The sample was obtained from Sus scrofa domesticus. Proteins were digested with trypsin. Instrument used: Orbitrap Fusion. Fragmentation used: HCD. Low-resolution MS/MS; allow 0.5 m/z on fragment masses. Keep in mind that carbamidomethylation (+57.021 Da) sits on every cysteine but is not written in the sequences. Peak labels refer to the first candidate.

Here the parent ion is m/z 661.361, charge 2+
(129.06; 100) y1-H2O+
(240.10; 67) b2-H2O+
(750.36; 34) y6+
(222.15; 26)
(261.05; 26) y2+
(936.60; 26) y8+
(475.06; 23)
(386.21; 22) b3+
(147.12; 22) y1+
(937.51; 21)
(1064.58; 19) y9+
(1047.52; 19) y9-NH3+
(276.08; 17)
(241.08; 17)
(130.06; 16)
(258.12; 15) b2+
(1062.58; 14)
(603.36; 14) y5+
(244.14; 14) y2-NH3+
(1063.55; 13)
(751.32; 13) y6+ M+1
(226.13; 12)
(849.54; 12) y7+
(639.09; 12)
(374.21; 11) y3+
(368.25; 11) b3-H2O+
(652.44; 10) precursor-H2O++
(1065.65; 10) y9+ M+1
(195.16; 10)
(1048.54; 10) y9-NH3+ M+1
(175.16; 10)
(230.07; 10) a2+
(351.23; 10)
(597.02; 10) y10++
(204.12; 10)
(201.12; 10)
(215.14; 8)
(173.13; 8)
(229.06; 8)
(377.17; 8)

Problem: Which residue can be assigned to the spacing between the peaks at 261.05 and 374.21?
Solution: With a residue mass of 113.08, leucine or isoleucine (L/I) matches the gap of 113.16.

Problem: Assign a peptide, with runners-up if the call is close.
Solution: EKQSVFQTLNK
Confidence: 0.99

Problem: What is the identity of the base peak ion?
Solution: That peak, m/z 129.06, is y1-H2O+: the last residue (K), charge 1+ after loss of water.

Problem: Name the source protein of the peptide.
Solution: Monocarboxylate transporter 1 (SMCT1, B2CZF5), residues 241 to 251 (other genes whose proteins hold it: 4).